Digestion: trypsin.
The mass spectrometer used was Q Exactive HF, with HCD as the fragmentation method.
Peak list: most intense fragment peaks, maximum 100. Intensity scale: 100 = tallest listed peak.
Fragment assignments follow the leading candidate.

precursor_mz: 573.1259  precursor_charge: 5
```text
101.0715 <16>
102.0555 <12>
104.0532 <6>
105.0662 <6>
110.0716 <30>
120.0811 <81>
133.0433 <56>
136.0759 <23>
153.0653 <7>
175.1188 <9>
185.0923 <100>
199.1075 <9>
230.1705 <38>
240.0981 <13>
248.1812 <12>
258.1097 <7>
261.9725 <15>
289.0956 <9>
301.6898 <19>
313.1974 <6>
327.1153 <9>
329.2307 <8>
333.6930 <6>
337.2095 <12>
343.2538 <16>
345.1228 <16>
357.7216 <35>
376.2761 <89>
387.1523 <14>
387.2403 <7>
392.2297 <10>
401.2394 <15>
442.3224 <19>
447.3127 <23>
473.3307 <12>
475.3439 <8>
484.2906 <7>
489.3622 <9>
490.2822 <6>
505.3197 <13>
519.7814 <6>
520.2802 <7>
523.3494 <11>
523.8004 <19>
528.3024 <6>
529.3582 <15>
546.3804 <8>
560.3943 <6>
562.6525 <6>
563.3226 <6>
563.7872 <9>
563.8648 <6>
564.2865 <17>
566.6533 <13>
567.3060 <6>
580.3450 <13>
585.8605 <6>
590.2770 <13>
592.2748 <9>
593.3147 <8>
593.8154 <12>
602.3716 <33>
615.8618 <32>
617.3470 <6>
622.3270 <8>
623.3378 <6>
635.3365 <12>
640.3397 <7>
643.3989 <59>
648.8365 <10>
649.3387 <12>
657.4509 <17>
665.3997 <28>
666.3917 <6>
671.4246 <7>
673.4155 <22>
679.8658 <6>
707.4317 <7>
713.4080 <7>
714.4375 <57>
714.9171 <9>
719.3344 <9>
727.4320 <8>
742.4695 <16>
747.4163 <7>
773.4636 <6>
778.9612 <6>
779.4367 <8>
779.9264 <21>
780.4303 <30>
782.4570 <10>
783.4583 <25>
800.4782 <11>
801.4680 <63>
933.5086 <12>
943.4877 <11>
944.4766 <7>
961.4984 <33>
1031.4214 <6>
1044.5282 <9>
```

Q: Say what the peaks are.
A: y1 +K[TMT6plex] 376.2761; y2 +E 505.3197; y3 +P 602.3716; y3++ 301.6898; y5 +PT 800.4782; b7++ 523.8004; b8++ +I 580.3450; b9++ +A 615.8618; b10++ +V 665.3997; b12++ +VQ 778.9612; y5-H2O 782.4570; y5-NH3++ 392.2297; immonium Q 101.0715; immonium E 102.0555; immonium H 110.0716; immonium F 120.0811; intact tag 230.1705

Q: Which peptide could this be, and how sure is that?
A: [TMT6plex]-QVIHPNQIAVVQEQFTPTPEK[TMT6plex]
Reliability: very high
Other possibilities: -